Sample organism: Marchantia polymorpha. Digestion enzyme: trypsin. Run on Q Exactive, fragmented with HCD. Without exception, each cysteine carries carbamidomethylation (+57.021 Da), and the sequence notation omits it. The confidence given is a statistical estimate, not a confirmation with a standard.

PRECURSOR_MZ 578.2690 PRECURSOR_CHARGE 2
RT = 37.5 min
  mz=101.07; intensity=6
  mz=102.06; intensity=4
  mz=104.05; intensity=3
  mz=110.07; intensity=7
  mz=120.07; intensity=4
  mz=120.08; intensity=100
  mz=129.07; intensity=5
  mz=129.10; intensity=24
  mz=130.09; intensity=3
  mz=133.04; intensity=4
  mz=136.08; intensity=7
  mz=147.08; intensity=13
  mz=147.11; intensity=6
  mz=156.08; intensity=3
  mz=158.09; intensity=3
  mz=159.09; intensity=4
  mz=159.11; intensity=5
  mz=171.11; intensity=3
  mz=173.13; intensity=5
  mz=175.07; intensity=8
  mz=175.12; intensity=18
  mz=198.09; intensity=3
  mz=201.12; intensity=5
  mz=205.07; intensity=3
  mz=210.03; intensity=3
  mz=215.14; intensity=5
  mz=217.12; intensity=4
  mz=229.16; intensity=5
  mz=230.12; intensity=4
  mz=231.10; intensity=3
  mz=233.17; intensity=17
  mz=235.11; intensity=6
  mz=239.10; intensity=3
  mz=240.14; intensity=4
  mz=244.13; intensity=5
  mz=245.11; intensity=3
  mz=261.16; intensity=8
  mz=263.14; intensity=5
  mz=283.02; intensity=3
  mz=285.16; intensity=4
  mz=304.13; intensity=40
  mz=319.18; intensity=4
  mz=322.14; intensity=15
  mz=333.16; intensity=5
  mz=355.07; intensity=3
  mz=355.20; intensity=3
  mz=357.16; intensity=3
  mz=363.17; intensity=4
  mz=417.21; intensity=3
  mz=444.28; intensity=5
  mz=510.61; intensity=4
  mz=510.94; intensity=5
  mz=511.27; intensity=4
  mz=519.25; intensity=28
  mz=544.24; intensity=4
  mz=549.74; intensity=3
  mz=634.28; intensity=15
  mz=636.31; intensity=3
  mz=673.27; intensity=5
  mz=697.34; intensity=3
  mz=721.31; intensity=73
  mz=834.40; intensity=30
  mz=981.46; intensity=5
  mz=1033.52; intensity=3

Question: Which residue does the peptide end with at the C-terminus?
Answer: R, arginine.

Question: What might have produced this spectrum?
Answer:
#1 SSFLSDGSAER	0.99

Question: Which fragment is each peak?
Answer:
E immonium: 102.06
F immonium: 120.08
a2+: 147.08
y1-NH3+: 158.09
internal LS-CO: 173.13
b2+: 175.07
y1+: 175.12
internal LS: 201.12
internal FL-CO: 233.17
internal SF: 235.11
internal FL: 261.16
b3-H2O+: 304.13
b3+: 322.14
b4-H2O+: 417.21
y5+: 519.25
y6+: 634.28
y7+: 721.31
y8+: 834.40
y9+: 981.46

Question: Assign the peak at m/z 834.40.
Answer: m/z: 834.40 | Ion: y8+ | Description: the last 8 residues (LSDGSAER), charge 1+

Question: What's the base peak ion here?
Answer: The ion F immonium gives the peak at m/z 120.08; it corresponds to the immonium ion of phenylalanine.

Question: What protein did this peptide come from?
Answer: Uncharacterized protein (Mp_5g06580, A0AAF6BFM4), residues 4329 to 4339; it is shared, with other genes numbering 1.

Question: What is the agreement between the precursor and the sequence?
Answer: Theory gives m/z 578.2675; the error is then +2.7 ppm.